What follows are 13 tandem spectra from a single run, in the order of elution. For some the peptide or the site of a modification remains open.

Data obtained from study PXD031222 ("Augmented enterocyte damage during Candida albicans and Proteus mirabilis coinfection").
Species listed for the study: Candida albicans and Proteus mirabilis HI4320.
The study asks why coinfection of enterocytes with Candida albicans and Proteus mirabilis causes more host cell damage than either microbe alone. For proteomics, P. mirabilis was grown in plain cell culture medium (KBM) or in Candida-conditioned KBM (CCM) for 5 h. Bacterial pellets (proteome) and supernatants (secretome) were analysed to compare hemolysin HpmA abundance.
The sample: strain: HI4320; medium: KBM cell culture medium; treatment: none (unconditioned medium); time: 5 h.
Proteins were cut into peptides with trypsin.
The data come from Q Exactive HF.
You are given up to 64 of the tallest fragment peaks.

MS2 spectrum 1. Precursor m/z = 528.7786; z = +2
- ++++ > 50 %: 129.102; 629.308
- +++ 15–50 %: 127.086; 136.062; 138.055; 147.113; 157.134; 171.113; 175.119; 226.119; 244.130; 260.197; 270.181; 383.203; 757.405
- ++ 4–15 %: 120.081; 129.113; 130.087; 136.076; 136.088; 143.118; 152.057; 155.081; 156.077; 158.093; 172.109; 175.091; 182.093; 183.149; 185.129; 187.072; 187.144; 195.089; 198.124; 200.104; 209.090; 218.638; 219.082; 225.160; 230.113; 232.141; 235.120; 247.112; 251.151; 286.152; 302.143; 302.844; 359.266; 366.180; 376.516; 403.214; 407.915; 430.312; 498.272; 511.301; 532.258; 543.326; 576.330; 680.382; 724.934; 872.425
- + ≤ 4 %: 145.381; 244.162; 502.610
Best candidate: ALDKPERPM 99%
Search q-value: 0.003
Peptide ends: one end was not made by the enzyme
Stretches of unproven order: A1-L2, P8-M9
Annotated peaks: 129.113 is immonium R, 157.134 is a2, 185.129 is b2, 247.112 is y2, 383.203 is int(PER), 403.214 is y3, 511.301 is int(KPER), 532.258 is y4, 629.308 is y5, 757.405 is y6, 872.425 is y7

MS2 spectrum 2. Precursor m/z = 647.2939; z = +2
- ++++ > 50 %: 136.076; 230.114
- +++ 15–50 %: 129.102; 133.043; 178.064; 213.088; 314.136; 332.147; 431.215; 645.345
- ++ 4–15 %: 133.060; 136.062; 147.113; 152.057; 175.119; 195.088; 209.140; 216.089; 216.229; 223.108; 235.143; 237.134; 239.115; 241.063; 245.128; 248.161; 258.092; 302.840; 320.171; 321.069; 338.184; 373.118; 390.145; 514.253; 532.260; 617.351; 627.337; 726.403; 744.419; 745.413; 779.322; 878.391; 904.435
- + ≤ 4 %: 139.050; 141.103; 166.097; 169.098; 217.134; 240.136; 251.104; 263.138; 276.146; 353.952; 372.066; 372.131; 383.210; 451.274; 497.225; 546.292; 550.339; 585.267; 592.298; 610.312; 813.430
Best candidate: GHHVTLVC[+57.0215]C[+57.0215]PN 99%
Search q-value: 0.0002
Peptide ends: one end was not made by the enzyme
Stretches of unproven order: G1-H2
Annotated peaks: 133.043 is immonium C(cam), 133.060 is y1, 195.088 is b2, 209.140 is int(HV-CO), 213.088 is y2-NH3, 230.114 is y2, 237.134 is int(HV), 258.092 is int(C[+57.0215]P), 314.136 is b3-H2O, 320.171 is int(HVT-H2O), 321.069 is int(C[+57.0215]C[+57.0215]), 332.147 is b3, 338.184 is int(HVT), 372.131 is y3-H2O, 373.118 is y3-NH3, 390.145 is y3, 431.215 is b4, 514.253 is b5-H2O, 532.260 is b5, 617.351 is a6, 627.337 is b6-H2O, 645.345 is b6, 726.403 is b7-H2O, 744.419 is b7, 904.435 is b8

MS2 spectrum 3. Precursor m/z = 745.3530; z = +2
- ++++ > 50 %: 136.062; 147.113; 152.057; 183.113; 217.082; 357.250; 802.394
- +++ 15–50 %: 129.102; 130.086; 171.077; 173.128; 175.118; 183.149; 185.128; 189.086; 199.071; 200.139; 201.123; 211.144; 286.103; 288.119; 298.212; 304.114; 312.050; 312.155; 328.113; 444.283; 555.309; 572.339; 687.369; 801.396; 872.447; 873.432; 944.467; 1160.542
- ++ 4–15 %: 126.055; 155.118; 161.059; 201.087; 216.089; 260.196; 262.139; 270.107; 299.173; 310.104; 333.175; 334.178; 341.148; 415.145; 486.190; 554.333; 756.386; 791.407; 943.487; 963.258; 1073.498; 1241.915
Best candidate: LSESEAAN[+0.9840]DQSPIK 99%
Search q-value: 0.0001
Stretches of unproven order: L1-S2, S4-E5
Annotated peaks: 129.102 is y1-H2O, 130.086 is y1-NH3, 147.113 is y1, 173.128 is a2, 183.113 is b2-H2O, 183.149 is int(PI-CO), 189.086 is int(SE-CO), 199.071 is int(SE-H2O), 201.087 is int(EA), 201.123 is b2, 211.144 is int(PI), 217.082 is int(SE), 260.196 is y2, 270.107 is int(SEA-H2O), 286.103 is int(SES-H2O), 288.119 is int(SEA), 304.114 is int(SES), 312.155 is b3-H2O, 357.250 is y3, 444.283 is y4, 554.333 is y5-H2O, 555.309 is y5-NH3, 572.339 is y5, 687.369 is y6, 802.394 is y7, 873.432 is y8, 944.467 is y9, 1160.542 is y11

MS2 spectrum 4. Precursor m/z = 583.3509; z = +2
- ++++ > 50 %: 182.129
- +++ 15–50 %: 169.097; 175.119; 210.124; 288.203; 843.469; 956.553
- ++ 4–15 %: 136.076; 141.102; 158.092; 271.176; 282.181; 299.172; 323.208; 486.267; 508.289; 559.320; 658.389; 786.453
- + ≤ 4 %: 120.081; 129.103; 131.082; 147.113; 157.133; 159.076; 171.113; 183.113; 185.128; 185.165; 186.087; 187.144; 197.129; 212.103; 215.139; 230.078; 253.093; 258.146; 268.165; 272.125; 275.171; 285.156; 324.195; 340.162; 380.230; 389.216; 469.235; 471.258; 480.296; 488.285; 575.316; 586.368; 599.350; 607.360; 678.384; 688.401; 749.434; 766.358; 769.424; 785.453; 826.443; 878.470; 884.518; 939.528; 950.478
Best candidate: PALVSVLPNQK 90%
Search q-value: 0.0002
Stretches of unproven order: P1-A2, S5-V6
Annotated peaks: 129.103 is y1-H2O, 141.102 is a2, 147.113 is y1, 169.097 is b2, 258.146 is y2-NH3, 275.171 is y2, 282.181 is b3, 389.216 is y3, 486.267 is y4, 599.350 is y5, 785.453 is y7, 884.518 is y8

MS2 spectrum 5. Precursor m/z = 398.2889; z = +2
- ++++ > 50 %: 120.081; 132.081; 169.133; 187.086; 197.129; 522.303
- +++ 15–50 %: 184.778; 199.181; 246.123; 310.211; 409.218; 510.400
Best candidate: no peptide assigned

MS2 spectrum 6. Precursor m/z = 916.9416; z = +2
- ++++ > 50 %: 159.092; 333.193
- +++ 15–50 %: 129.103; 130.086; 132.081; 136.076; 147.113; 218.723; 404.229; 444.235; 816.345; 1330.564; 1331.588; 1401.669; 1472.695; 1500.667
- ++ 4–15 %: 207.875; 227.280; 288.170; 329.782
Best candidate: TWRPC[+57.0215]DQVESAVAWK 90%
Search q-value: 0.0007
Peptide ends: one end was not made by the enzyme
Stretches of unproven order: T1-R3, P4-D6, Q7-V12
Annotated peaks: 129.103 is y1-H2O, 130.086 is y1-NH3, 147.113 is y1, 159.092 is immonium W, 333.193 is y2, 404.229 is y3, 444.235 is b3, 816.345 is b6

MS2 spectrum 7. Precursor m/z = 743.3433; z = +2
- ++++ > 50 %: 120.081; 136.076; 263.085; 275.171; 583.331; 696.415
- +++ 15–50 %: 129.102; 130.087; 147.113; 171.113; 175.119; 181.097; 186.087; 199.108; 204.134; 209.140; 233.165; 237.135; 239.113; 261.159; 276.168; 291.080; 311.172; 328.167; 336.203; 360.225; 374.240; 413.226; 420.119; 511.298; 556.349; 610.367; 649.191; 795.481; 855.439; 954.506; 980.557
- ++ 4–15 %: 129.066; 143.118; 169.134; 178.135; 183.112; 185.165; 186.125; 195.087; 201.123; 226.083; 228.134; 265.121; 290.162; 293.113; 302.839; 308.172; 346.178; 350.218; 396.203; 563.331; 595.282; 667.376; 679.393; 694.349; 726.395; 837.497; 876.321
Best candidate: C[+39.9949]FENDNIVHVAGK 75%; another sequence or form 25%
Annotated peaks: 120.081 is immonium F, 129.102 is y1-H2O, 130.087 is y1-NH3, 147.113 is y1, 186.125 is y2-H2O, 204.134 is y2, 228.134 is int(VAG), 263.085 is a2, 275.171 is y3, 291.080 is b2, 308.172 is int(HVA), 336.203 is int(VHV), 350.218 is int(IVH), 374.240 is y4, 420.119 is b3, 511.298 is y5, 610.367 is y6, 649.191 is b5, 837.497 is y8, 876.321 is b7

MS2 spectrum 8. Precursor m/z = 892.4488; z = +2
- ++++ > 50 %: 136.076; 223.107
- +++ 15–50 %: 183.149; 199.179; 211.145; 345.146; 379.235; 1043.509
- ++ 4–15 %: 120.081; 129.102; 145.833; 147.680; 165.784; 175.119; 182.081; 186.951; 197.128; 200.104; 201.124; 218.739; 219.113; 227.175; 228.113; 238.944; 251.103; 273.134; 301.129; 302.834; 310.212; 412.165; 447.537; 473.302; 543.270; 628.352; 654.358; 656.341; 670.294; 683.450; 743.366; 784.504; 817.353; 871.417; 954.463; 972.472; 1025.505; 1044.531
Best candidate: LIEYHSQTAPLVSYY 99%
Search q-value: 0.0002
Peptide ends: one end was not made by the enzyme
Stretches of unproven order: E3-H5, P10-S13
Annotated peaks: 136.076 is immonium Y, 182.081 is y1, 199.179 is a2, 227.175 is b2, 310.212 is int(PLV), 345.146 is y2, 656.341 is b5, 743.366 is b6, 871.417 is b7, 954.463 is b8-H2O, 972.472 is b8, 1025.505 is b9-H2O, 1043.509 is b9

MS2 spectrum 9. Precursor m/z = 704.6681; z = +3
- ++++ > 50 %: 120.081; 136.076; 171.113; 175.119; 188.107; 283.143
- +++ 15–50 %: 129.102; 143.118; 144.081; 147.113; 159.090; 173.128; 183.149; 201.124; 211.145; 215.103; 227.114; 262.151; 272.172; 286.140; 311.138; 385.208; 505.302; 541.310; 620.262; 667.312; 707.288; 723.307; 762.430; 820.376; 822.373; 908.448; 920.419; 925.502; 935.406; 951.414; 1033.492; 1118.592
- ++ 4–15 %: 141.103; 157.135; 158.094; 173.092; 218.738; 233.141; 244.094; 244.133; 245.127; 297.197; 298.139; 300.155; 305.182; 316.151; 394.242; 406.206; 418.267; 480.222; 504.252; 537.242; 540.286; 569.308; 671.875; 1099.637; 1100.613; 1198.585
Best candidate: NHLN[+0.9840]GEGVEIIDISPMGC[+57.0215]R 70%; N[+0.9840]HLNGEGVEIIDISPMGC[+57.0215]R 25%
Same sequence; the site is what is uncertain.
Annotated peaks under the best match: 158.094 is y1-NH3, 175.119 is y1, 480.222 is b4, 537.242 is b5, 620.262 is y5, 707.288 is y6, 723.307 is b7, 820.376 is y7, 822.373 is b8, 935.406 is y8, 951.414 is b9

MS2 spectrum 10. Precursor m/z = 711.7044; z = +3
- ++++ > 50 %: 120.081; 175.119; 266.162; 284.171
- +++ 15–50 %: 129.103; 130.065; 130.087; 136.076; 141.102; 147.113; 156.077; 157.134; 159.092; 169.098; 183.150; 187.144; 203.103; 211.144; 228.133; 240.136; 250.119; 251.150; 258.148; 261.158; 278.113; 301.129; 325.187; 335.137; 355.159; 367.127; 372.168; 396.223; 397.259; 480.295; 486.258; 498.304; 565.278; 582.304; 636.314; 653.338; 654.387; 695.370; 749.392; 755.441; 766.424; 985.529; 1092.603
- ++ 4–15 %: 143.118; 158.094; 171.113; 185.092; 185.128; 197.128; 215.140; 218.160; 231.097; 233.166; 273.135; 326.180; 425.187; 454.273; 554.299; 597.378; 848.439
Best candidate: no peptide assigned

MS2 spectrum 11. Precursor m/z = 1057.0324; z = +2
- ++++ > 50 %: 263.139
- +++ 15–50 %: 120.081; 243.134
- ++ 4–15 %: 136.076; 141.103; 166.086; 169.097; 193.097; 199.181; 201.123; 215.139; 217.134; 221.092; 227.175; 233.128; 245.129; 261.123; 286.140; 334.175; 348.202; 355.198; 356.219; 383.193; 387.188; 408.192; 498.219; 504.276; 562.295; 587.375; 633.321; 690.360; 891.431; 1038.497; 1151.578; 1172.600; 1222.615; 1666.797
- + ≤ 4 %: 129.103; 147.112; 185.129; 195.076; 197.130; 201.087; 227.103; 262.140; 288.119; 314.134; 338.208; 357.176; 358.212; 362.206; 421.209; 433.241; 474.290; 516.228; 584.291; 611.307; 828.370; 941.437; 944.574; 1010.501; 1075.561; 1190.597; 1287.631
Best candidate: ETGLDIPIHVDGASGGFLAPF 90%
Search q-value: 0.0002
Peptide ends: one end was not made by the enzyme
Stretches of unproven order: E1-G3, L4-D5, I6-V10, G12-F17
Annotated peaks: 120.081 is immonium F, 166.086 is y1, 245.129 is y2-H2O, 263.139 is y2, 286.140 is int(GLD), 288.119 is b3, 334.175 is y3, 348.202 is int(PIH), 383.193 is b4-H2O, 387.188 is int(TGLD), 498.219 is b5-H2O, 516.228 is b5, 562.295 is int(PIHVD), 611.307 is b6-H2O, 1038.497 is y11, 1075.561 is b10, 1172.600 is b11-H2O, 1190.597 is b11, 1666.797 is b17

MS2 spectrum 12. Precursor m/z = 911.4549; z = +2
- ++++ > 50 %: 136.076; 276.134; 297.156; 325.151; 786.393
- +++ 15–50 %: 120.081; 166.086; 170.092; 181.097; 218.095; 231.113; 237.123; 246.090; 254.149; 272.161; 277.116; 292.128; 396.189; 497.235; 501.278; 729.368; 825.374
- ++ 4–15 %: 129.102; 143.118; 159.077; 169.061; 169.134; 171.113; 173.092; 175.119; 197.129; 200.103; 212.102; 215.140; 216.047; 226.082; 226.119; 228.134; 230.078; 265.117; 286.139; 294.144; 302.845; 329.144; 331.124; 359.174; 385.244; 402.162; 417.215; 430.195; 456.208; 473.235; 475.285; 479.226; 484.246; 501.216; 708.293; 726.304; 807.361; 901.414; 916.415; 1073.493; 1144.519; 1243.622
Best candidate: AN[-17.0265]GVATDNVVGLGLTYQF 70%; another sequence or form 30%
Annotated peaks: 120.081 is immonium F, 136.076 is immonium Y, 166.086 is y1, 169.061 is b2, 226.082 is b3, 228.134 is int(GVA), 254.149 is int(VAT-H2O), 272.161 is int(VAT), 276.134 is y2-H2O, 277.116 is y2-NH3, 294.144 is y2, 297.156 is a4, 325.151 is b4, 329.144 is int(DNV), 331.124 is int(TDN), 385.244 is int(LGLT), 396.189 is b5, 402.162 is int(ATDN), 430.195 is int(TDNV), 479.226 is b6-H2O, 497.235 is b6, 708.293 is b8-H2O, 726.304 is b8, 807.361 is b9-H2O, 825.374 is b9

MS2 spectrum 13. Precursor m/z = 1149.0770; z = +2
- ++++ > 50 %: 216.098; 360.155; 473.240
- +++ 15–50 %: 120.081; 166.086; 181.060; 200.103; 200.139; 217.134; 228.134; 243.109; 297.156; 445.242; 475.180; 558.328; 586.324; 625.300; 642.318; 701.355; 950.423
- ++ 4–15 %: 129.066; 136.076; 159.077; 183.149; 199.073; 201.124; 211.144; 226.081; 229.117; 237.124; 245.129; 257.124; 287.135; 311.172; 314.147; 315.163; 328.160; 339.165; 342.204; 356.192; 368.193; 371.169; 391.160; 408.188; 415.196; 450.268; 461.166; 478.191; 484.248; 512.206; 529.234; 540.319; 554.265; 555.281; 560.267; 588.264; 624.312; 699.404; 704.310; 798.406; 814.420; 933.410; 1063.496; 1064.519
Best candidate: SQFDPFDLLLGVSAGAQNLSAF 80%; another sequence or form 20%
Annotated peaks: 120.081 is immonium F, 166.086 is y1, 199.073 is b2-NH3, 200.103 is int(AGA), 216.098 is b2, 237.124 is y2, 257.124 is int(GAQ), 287.135 is int(SAGA), 297.156 is int(NLS-H2O), 314.147 is int(AQN), 315.163 is int(NLS), 328.160 is int(AGAQ), 342.204 is int(DLL), 356.192 is int(QNL), 360.155 is int(FDP), 371.169 is int(GAQN), 391.160 is int(QFD), 461.166 is b4-NH3, 473.240 is int(PFDL), 475.180 is int(DPFD), 478.191 is b4, 586.324 is int(PFDLL), 699.404 is int(PFDLLL), 704.310 is b6-H2O, 933.410 is b8-NH3, 950.423 is b8, 1063.496 is b9, 1064.519 is y11